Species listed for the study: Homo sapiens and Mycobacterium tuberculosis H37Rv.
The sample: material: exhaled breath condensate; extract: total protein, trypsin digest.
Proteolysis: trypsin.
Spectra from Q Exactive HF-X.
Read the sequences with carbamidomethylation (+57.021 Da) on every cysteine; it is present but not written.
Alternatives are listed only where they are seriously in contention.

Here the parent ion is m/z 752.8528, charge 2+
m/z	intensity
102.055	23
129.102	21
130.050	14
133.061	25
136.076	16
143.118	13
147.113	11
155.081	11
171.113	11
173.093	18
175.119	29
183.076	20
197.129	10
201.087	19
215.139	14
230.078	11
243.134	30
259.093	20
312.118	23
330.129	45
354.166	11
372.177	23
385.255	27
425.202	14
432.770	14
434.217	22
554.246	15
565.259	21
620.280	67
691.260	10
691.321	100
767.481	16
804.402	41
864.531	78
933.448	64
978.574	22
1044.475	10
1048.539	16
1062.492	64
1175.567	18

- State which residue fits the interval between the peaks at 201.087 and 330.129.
  The two peaks differ by 129.042; this matches glutamate (E), residue mass 129.043.

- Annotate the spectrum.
  y7: 691.321
y6: 620.280
y9: 933.448
y10: 1062.492
b3: 330.129
y8: 804.402
EL internal: 243.134
y1: 175.119
a1: 102.055
b3-H2O: 312.118
ELE internal: 372.177
y4: 434.217
b2-H2O: 183.076
EE internal: 259.093
b2: 201.087
y11: 1175.567
a2: 173.093
b5-H2O: 554.246
EL-CO internal: 215.139
b4-H2O: 425.202
ELE-H2O internal: 354.166
y10-H2O: 1044.475

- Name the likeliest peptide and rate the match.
  EAELEEIAGEGAMR (confidence 0.99)

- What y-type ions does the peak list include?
  y1, y4, y6, y7, y8, y9, y10 and y11.

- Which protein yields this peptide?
  Protein translocase subunit SecA 1 (secA1, P9WGP5, Mycobacterium tuberculosis), residues 751 to 764.

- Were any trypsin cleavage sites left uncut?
  Zero.